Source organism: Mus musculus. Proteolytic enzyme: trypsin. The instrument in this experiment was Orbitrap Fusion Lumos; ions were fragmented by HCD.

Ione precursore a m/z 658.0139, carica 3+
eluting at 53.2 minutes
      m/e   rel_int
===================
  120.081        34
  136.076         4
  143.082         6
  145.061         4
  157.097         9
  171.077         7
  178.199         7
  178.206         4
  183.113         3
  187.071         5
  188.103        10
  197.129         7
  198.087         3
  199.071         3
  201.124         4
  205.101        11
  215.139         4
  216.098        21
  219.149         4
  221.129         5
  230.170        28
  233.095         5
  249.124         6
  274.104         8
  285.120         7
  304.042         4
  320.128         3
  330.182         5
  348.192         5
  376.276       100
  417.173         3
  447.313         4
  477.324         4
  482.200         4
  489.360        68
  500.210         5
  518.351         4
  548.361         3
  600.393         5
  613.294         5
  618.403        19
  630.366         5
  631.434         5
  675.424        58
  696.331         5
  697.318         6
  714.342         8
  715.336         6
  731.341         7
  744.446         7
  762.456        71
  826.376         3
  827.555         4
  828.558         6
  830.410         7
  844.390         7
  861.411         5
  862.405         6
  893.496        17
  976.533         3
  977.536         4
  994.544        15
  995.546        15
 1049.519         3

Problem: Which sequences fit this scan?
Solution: NTNSTLTFVTMSGELK[TMT6plex] [very strong, 99%]

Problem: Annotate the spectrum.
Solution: [(120.081, "Imm-F"), (145.061, "int(SG)"), (183.113, "int(VT-H2O)"), (187.071, "int(GE)"), (188.103, "a2"), (197.129, "int(TL-H2O)"), (198.087, "b2-H2O"), (199.071, "b2-NH3"), (201.124, "int(VT)"), (205.101, "int(TM-CO)"), (215.139, "int(TL)"), (216.098, "b2"), (221.129, "int(TF-CO)"), (230.170, "whole tag"), (233.095, "int(TM)"), (249.124, "int(TF)"), (274.104, "int(SGE)"), (320.128, "int(TMS)"), (330.182, "int(TFV-H2O)"), (348.192, "int(TFV)"), (376.276, "y1"), (417.173, "b4"), (489.360, "y2"), (500.210, "b5-H2O"), (600.393, "y3-H2O"), (613.294, "b6-H2O"), (618.403, "y3"), (675.424, "y4"), (714.342, "b7-H2O"), (744.446, "y5-H2O"), (762.456, "y5"), (861.411, "b8-H2O"), (893.496, "y6"), (976.533, "y7-H2O"), (977.536, "y7-H2O isotope"), (994.544, "y7"), (995.546, "y7 isotope")]

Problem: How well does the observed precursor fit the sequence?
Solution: The theoretical m/z is 658.0135, which gives an error of +0.7 ppm.